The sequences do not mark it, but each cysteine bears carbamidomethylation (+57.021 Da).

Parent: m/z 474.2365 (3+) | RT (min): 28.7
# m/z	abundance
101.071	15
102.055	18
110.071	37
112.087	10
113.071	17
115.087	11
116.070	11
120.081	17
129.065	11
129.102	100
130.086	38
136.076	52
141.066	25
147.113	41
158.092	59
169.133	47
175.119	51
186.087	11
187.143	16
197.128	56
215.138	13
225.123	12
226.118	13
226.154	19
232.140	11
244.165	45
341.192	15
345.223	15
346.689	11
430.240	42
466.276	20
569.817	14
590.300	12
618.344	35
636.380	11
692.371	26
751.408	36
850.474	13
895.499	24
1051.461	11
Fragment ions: 129.10 (y1-H2O), 197.13 (a2), 136.08 (immonium Y), 244.17 (y2), 147.11 (y1), 130.09 (y1-NH3), 110.07 (immonium H), 226.15 (y2-H2O), 101.07 (immonium Q), 225.12 (b2)
Peptide: (-17.03)-QLNSSHHGVYAPK [strong, 90%]
Theoretical neutral mass: 1419.6895 Da; Error: -1.3 ppm; Share of listed intensity explained: 40%; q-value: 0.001; Residues the ladder does not order: Q1-L2, N3-A11

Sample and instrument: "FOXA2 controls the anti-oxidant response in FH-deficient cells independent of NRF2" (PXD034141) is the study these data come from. This one is from Mus musculus. Conditions of this sample: strain: Fh1-/- clone 1 cell line; material: cells; genotype: Fh1 knockout; time: 48 hours culture; extract: RIME immunoprecipitation, on-bead tryptic digest. Digested with trypsin. Data were collected with HCD fragmentation on Q Exactive HF.